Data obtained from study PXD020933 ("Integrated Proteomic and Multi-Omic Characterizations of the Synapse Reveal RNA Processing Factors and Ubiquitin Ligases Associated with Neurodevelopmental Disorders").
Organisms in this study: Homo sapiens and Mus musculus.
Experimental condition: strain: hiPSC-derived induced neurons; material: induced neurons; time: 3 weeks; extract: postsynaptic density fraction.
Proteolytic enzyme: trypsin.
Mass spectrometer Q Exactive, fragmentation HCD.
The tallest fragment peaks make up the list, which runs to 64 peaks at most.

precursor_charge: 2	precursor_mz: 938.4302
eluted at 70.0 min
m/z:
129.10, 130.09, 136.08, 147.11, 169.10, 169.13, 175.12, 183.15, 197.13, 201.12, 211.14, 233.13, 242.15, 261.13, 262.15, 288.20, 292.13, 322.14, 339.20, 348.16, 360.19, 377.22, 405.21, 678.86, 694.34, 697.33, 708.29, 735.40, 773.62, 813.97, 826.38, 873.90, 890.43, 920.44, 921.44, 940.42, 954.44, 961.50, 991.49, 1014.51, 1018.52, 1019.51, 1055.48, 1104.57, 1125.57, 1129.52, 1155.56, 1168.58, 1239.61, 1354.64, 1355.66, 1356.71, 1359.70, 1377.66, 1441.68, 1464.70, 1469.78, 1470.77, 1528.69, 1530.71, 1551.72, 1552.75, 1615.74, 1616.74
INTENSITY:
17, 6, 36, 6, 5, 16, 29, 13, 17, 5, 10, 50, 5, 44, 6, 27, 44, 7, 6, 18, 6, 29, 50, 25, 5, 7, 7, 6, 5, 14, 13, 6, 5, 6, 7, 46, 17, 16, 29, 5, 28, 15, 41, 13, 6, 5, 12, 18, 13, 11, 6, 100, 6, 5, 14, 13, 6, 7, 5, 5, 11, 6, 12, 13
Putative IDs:
1. M(+15.99)LSSSDAITQEFM(+15.99)DLR (confidence 0.50)
2. M(+15.99)ISSSDAITQEFM(+15.99)DLR (confidence 0.50)
The I/L forms fit the peaks equally well.
Assigned peaks under the best match: 175.12 -> y1 | 197.13 -> b2-64 | 233.13 -> a2 | 261.13 -> b2 | 288.20 -> y2 | 348.16 -> b3 | 697.33 -> y5 | 708.29 -> b7 | 826.38 -> y6 | 954.44 -> y7 | 991.49 -> y8-64 | 1055.48 -> y8 | 1104.57 -> y9-64 | 1168.58 -> y9 | 1239.61 -> y10 | 1354.64 -> y11 | 1377.66 -> y12-64 | 1441.68 -> y12 | 1464.70 -> y13-64 | 1528.69 -> y13 | 1551.72 -> y14-64 | 1615.74 -> y14 | 1616.74 -> y14+i
Another precursor seems to contribute: AGYIIPLQGPGLTTTESR [z=2] - 262.15 -> y2 | 292.13 -> b3 | 405.21 -> b4 | 961.50 -> y9 | 1018.52 -> y10 | 1356.71 -> y13